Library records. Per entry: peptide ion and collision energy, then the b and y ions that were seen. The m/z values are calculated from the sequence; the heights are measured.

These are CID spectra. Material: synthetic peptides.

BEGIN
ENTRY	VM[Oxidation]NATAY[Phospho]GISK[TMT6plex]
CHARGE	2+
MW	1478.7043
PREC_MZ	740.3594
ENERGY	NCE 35
"m/z (Th)","Relative intensity","Annotation"
"1233.608","24","y9"
"1119.565","13","y8"
"1104.443","13","b10"
"1048.528","100","y7"
"1017.411","32","b9"
"947.480","66","y6"
"904.327","7","b8"
"876.443","67","y5"
"847.306","25","b7"
"690.825","16","y10(2+)"
"633.413","78","y4"
"617.308","28","y9(2+)"
"604.276","16","b6"
"576.392","12","y3"
"560.286","4","y8(2+)"
"533.239","12","b5"
"524.768","4","y7(2+)"
"474.244","2","y6(2+)"
"463.308","88","y2"
"432.191","42","b4"
"376.276","43","y1"
"361.154","18","b3"
"247.111","7","b2"
END

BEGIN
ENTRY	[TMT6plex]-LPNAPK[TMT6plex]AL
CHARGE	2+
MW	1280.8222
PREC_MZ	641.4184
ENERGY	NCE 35
"m/z (Th)","Relative intensity","Annotation"
"939.582","100","y7"
"842.530","3","y6"
"728.487","8","y5"
"657.450","24","y4"
"625.387","8","b4"
"575.871","18","b7(2+)"
"560.397","1","y3"
"554.350","4","b3"
"540.352","12","b6(2+)"
"470.295","5","y7(2+)"
"343.254","53","b1"
END

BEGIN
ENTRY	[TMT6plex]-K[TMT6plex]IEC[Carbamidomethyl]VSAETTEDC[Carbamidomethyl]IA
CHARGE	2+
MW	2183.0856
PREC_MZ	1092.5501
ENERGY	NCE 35
"m/z (Th)","Relative intensity","Annotation"
"1821.930","2","b12"
"1706.904","5","b11"
"1597.672","1","y14"
"1577.861","4","b10"
"1476.813","7","b9"
"1375.766","17","b8"
"1246.723","9","b7"
"1175.686","9","b6"
"1048.026","50","b14(2+)"
"1009.414","2","y9"
"991.484","91","b13(2+)"
"989.585","10","b4"
"938.377","3","y8"
"911.469","100","b12(2+)"
"853.955","29","b11(2+)"
"829.555","13","b3"
"809.335","2","y7"
"789.434","8","b10(2+)"
"738.910","14","b9(2+)"
"708.287","2","y6"
"700.512","5","b2"
"688.386","11","b8(2+)"
"623.865","2","b7(2+)"
"587.428","8","b1"
END

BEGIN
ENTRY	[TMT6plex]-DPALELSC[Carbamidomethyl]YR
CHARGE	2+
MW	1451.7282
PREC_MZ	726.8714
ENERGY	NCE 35
"m/z (Th)","Relative intensity","Annotation"
"1278.624","3","b9"
"1115.560","3","b8"
"1108.546","100","y9"
"1011.493","3","y8"
"955.530","6","b7"
"940.456","7","y7"
"868.498","11","b6"
"827.372","11","y6"
"755.414","27","b5"
"698.329","29","y5"
"626.371","13","b4"
"585.245","6","y4"
"554.776","2","y9(2+)"
"513.287","8","b3"
"498.213","2","y3"
"442.250","2","b2"
"345.197","55","b1"
"338.182","1","y2"
END